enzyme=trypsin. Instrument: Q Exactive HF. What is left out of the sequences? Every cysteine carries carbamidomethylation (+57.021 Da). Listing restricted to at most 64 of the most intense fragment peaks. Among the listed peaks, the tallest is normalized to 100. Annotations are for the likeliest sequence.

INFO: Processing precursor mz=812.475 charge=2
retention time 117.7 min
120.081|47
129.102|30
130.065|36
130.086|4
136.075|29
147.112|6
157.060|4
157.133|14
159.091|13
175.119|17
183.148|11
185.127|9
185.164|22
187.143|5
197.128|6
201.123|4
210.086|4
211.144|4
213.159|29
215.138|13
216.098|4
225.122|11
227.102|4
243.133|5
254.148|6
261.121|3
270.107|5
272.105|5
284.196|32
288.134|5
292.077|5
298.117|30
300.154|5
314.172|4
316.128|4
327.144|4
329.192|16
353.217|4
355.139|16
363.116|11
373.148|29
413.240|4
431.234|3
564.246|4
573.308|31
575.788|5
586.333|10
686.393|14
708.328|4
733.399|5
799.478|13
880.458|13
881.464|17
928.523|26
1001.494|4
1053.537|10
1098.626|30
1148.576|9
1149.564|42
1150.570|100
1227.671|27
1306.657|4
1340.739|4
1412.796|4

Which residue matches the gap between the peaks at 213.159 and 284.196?
The residue mass of alanine (A) is 71.037, which matches the gap of 71.037.

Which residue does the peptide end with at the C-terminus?
R, that is, arginine.

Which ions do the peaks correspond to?
y1 +R 175.12
y5 573.31
y6 +I 686.39
y7 +L 799.48
y8 +E 928.52
y10 +GI 1098.63
y11 +E 1227.67
y12 +I 1340.74
b2 +VL 213.16
b3 +A 284.20
a2 185.16
int(IEG) 300.15
int(AIE) 314.17
int(IEGI) 413.24

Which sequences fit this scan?
VLAIEGIELIGINNR (confidence 99%)
Further peaks fit a co-eluting peptide: EWGVPGDFFGSLPGR (2+, m/z 810.89): b2 316.13, y3 329.19, b3 373.15, y6 586.33, y7 733.40, y11 1149.56